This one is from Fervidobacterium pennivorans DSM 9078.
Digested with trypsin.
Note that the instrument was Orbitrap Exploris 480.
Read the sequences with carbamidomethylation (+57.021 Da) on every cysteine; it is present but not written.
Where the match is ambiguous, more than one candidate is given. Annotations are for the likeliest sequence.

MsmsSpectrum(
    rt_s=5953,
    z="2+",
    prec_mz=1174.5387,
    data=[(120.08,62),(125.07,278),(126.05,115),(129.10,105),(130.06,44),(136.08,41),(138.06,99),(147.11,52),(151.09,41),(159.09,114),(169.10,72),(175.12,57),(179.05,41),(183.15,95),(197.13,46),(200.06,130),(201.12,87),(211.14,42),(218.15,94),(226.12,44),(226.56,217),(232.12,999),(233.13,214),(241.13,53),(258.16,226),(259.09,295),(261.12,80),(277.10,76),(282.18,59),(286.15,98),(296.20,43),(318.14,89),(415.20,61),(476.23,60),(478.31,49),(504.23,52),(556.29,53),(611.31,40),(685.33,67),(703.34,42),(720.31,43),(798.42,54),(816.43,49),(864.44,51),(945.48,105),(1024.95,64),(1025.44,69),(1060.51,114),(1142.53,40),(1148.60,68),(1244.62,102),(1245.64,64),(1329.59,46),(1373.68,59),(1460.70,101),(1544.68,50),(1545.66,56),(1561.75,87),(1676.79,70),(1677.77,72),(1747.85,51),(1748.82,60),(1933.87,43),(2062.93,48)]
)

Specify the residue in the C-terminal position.
Arginine, R.

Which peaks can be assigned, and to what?
175.12 [y1]; 556.29 [y4]; 685.33 [y5]; 798.42 [y6]; 945.48 [y7]; 1060.51 [y8]; 1244.62 [y10]; 1373.68 [y11]; 1460.70 [y12]; 1561.75 [y13]; 1676.79 [y14]; 1747.85 [y15]; 1933.87 [y17]; 2062.93 [y18]; 286.15 [b2]; 415.20 [b3]; 258.16 [a2]; 120.08 [imm. F]; 136.08 [imm. Y]; 159.09 [imm. W]

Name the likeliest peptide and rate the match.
{"WVEADADTSEAIDFLEFYAR": "very strong, 99%"}

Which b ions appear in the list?
b2 and b3.